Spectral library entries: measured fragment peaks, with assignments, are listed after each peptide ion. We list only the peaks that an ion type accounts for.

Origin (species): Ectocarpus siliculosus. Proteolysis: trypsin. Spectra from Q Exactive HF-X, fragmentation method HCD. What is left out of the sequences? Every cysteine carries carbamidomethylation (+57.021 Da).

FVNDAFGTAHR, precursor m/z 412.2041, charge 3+
88.040 3 imm(D)
110.072 6 imm(H)
120.081 100 imm(F)
158.092 2 y1-NH3
175.119 11 y1
219.150 21 a2
247.145 4 b2
301.114 8 internal NDA
312.178 3 y2
383.213 4 y3
484.264 3 y4
523.274 2 y5-H2O
541.283 18 y5
670.340 2 y6-H2O
688.354 11 y6
759.384 5 y7
How sure: high, 99%

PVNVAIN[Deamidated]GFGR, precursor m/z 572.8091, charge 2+
86.097 13 imm(L/I)
120.081 4 imm(F)
169.134 100 a2
175.119 5 y1
186.124 12 internal VN-CO
197.129 43 b2
214.119 12 internal VN
232.140 2 y2
283.176 2 a3
285.156 6 internal NVA
311.172 65 b3
313.188 3 internal VNV
362.179 2 y3-NH3
379.207 2 y3
393.213 2 b4-NH3
410.240 16 b4
436.230 52 y4
453.281 4 a5
464.252 5 b5-NH3
481.279 11 b5
534.229 4 y5-NH3
551.258 46 y5
564.298 3 p-NH3++
594.361 2 b6
647.312 2 y6-NH3
664.342 32 y6
735.378 59 y7
834.448 19 y8
931.463 4 y9-NH3
948.491 62 y9
1047.558 11 y10
How sure: high, 99%

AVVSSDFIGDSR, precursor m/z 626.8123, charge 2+
120.081 94 imm(F)
143.118 80 a2
158.093 9 y1-NH3
171.113 100 b2
175.119 73 y1
262.151 56 y2
270.181 16 b3
434.199 24 y4
547.285 21 y5
694.352 26 y6
809.373 19 y7
896.408 28 y8
983.443 68 y9
1082.511 36 y10
How sure: high, 99%

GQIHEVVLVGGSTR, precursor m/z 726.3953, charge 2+
102.055 11 imm(E)
110.072 43 imm(H)
157.109 10 y1-H2O
158.093 14 a2
175.119 100 y1
186.088 45 b2
436.232 19 b4
477.242 27 y5
565.275 21 b5
576.310 16 y6
577.322 51 y11++
664.346 17 b6
689.395 25 y7
763.403 9 b7
788.469 30 y8
887.536 39 y9
1016.572 44 y10
1153.632 23 y11
How sure: fairly high, 90%

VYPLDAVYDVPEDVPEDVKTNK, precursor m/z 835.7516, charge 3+
183.149 15 internal PL-CO
211.145 11 internal PL
227.103 14 internal PE
235.145 47 a2
263.139 17 b2
279.098 7 internal YD
286.140 8 internal DAV
326.171 27 internal PLD
342.130 48 internal PED
362.204 7 y3
378.165 7 internal VYD
397.208 29 internal PLDA
441.198 21 internal DVPE
465.748 39 y8++
490.297 9 y4
496.278 24 internal PLDAV
659.340 13 b6
685.844 29 y12++
704.400 8 y6
735.377 9 y13++
833.430 8 y7
930.490 100 y8
1029.561 12 y9
1036.498 35 b9
1122.067 10 y20++
1123.039 8 b20++
1144.585 10 y10
1370.682 58 y12
How sure: high, 99%